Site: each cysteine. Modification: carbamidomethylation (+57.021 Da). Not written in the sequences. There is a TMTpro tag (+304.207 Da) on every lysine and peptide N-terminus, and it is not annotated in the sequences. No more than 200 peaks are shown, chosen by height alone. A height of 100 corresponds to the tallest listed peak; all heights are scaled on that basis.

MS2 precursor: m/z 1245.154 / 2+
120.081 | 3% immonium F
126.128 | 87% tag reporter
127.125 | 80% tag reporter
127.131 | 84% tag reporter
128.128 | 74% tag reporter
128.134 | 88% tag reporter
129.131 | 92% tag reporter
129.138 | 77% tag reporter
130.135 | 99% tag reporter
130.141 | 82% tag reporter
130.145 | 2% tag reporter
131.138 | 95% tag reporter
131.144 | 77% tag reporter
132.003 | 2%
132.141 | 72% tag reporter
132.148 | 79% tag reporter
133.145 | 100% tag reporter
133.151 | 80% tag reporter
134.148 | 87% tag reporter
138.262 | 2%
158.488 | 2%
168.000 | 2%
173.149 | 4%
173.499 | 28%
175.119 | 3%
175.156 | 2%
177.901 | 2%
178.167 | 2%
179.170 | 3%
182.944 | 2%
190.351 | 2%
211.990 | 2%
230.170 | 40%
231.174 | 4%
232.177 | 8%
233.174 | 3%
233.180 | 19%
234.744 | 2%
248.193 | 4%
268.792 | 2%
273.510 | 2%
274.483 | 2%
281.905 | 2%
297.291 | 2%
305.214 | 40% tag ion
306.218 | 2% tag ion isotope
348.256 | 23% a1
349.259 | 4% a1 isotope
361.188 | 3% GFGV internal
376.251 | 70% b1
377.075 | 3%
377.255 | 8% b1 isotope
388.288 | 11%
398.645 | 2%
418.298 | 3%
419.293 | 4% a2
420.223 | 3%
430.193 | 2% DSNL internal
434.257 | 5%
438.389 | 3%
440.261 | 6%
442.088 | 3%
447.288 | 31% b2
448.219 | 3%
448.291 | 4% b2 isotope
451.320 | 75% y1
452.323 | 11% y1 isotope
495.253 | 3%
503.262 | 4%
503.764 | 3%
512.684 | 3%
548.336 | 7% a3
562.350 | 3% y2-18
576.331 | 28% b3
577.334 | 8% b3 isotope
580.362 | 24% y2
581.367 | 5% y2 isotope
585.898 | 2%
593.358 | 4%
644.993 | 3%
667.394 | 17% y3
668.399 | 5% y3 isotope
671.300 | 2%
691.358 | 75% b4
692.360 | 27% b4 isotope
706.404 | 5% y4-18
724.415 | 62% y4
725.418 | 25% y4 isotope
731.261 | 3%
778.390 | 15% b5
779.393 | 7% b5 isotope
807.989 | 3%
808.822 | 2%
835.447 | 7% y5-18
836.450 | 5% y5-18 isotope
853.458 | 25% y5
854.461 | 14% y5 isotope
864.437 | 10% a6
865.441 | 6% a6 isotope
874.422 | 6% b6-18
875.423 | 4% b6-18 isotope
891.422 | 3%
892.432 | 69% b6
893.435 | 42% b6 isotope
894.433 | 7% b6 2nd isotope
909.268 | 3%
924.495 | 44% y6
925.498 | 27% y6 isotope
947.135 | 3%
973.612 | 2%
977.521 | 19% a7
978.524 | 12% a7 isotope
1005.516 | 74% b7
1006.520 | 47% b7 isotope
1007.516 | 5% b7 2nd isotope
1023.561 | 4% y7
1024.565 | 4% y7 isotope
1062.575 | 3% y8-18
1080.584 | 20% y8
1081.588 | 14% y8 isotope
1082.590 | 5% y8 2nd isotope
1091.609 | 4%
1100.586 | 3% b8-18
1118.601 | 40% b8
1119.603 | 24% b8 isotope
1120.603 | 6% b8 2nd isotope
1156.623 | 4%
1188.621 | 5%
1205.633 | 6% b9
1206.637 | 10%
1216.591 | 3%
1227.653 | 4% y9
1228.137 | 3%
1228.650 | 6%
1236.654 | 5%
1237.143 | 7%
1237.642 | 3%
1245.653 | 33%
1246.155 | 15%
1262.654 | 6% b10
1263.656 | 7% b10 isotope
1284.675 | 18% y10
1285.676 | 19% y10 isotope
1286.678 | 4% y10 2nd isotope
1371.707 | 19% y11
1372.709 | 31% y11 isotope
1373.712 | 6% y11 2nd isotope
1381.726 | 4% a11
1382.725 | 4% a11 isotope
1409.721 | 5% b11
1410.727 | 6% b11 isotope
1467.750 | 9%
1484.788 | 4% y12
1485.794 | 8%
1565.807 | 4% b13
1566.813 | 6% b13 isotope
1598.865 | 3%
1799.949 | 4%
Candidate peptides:
1. AAEDSNLISGFGVAEGSEK (99%)
Modifications: only the fixed ones; Chemical formula: C95[13C]14H175N23[15N]4O38; Calculated monoisotopic mass: 2488.2942 Da; Order not shown by the fragments: none

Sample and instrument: Sample: Rattus norvegicus. Recorded for this sample: material: whole brain. For digestion, trypsin was used. For these measurements the instrument was Orbitrap Fusion and fragmentation was done by HCD.